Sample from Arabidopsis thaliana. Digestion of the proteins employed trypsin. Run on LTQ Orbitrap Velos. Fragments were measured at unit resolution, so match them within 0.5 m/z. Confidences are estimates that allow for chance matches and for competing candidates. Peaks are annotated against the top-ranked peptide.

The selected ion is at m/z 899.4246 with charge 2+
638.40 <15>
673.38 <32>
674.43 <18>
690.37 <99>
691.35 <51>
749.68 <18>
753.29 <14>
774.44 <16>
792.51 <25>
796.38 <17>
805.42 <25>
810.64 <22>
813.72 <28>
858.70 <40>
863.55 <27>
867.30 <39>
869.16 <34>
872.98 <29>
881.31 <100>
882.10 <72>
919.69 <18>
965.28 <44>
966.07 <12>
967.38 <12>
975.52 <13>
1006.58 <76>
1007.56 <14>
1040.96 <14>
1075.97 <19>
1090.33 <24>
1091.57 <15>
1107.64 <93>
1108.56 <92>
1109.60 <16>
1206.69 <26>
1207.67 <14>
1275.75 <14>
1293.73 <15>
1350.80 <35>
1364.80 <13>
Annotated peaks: 673.38 is b7-H2O, 690.37 is y6, 749.68 is y14(2+), 774.44 is b8-H2O, 792.51 is b8, 805.42 is y7, 813.72 is y15(2+), 919.69 is y8, 975.52 is b10-H2O, 1006.58 is y9, 1007.56 is y9 isotope, 1107.64 is y10, 1206.69 is y11, 1207.67 is y11 isotope, 1275.75 is y12-H2O, 1293.73 is y12, 1350.80 is y13
Top candidate: ATQM[+15.9949]GSVTSNDPSALFR (99%)
Modified residues: oxidation on M4
Molecular formula: C74H120N22O28S
Precursor error: -0.9 ppm
Backbone bonds with an ion: 10 of 16